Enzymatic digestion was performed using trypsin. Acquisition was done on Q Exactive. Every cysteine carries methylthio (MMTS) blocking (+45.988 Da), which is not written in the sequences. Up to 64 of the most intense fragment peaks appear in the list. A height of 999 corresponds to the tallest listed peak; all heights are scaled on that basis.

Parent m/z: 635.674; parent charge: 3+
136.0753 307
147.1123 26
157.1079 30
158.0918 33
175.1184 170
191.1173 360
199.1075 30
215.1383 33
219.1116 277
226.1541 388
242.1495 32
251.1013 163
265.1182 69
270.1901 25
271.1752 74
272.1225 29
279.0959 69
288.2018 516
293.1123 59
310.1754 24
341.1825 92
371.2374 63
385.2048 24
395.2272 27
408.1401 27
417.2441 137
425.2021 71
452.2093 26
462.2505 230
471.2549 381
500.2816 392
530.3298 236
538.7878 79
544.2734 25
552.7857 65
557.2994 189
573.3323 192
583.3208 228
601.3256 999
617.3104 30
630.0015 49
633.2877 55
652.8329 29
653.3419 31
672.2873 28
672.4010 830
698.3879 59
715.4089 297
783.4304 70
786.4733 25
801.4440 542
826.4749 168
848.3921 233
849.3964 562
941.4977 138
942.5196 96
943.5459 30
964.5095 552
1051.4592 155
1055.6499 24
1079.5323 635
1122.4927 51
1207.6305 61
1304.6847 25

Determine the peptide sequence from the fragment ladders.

The neutral mass calculated from the precursor m/z 635.674 and charge 3+ is 1904.000 Da.

From the C-terminus, the y series, with water plus one proton (19.018) as its origin:
y1 175.1184: +156.1006 = R
y2 288.2018: +113.0834 = L/I
y3 417.2441: +129.0423 = E
y4 530.3298: +113.0857 = L/I
y6 672.4010: +142.0712 = a mass that would fit A + A
y7 801.4440: +129.0430 = E
y8 964.5095: +163.0655 = Y
y9 1079.5323: +115.0228 = D
y10 1207.6305: +128.0982 = K
y11 1304.6847: +97.0542 = P
From the end of the y ladder to the whole peptide (MH+): 600.32 = an unassigned stretch

From the N-terminus, the b series, with one proton (1.007) as its origin:
b2 270.1901: +269.1828 = a gap, perhaps L/I + R
b3 371.2374: +101.0473 = T
b4 500.2816: +129.0442 = E
b5 601.3256: +101.0440 = T
b6 698.3879: +97.0623 = P
b7 826.4749: +128.0870 = K
b8 941.4977: +115.0228 = D

These steps get as far as (269.1828 Da)TETPKDYE(142.0712 Da)LELR, leaving the gaps open. L stands for leucine or isoleucine, which have the same mass.

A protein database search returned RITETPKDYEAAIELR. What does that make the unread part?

- RI: calculated 269.185, observed 269.1828
- AA: calculated 142.074, observed 142.0712
The whole peptide comes to 1904.000 Da, against 1904.000 measured.

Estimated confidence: confident
Peak annotations: immonium Y = 136.08; y(1)-H2O = 157.11; y(1)-NH3 = 158.09; y(1) = 175.12; int(TP) = 199.11; int(IT) = 215.14; int(PK) = 226.15; int(DY-CO) = 251.10; int(YE-CO) = 265.12; b(2) = 270.19; y(2)-NH3 = 271.18; int(EAA) = 272.12; int(DY) = 279.10; y(2) = 288.20; int(YE) = 293.11; b(6)-NH3 2+ = 341.18; b(3) = 371.24; int(EAAI) = 385.20; int(DYE) = 408.14; y(3) = 417.24; b(8)-H2O 2+ = 462.25; b(8) 2+ = 471.25; b(4) = 500.28; y(4) = 530.33; b(9)-NH3 2+ = 544.27; b(9) 2+ = 552.79; a(5) = 573.33; b(5)-H2O = 583.32; b(5) = 601.33; b(10) 2+ = 617.31; parent-NH3 3+ = 630.00; int(PKDYE) = 633.29; b(11) 2+ = 652.83; y(6) = 672.40; b(6) = 698.39; y(7)-H2O = 783.43; y(7) = 801.44; b(7) = 826.47; b(8) = 941.50; y(8) = 964.51; y(9) = 1079.53; y(10) = 1207.63; y(11) = 1304.68